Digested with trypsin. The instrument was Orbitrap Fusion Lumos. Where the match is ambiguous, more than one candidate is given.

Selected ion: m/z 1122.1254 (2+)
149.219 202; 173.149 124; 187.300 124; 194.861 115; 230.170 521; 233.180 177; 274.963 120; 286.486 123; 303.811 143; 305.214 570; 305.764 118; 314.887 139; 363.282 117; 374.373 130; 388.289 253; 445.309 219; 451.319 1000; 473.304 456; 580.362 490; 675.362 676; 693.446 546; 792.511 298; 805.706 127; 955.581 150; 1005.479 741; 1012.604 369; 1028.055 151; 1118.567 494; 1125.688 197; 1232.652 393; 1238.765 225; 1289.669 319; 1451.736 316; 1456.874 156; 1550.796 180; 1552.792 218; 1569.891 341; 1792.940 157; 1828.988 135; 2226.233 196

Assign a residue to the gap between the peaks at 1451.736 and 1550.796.
Gap of 99.060 observed, consistent with residue mass 99.068 for valine (V).

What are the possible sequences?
{"[TMTpro]-PASDGGSEILGYVLEK[TMTpro]": 0.99}

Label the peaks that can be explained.
451.319	y1
580.362	y2
693.446	y3
792.511	y4
955.581	y5
1012.604	y6
1125.688	y7
1238.765	y8
473.304	b2
675.362	b4
1005.479	b8
1118.567	b9
1451.736	b12
1550.796	b13
1792.940	b15
445.309	a2
305.214	whole tag

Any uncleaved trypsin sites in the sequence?
No missed cleavages.

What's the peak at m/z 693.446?
m/z 693.446 = y3; the last 3 residues (LEK), charge 1+.

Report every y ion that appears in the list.
y1, y2, y3, y4, y5, y6, y7 and y8.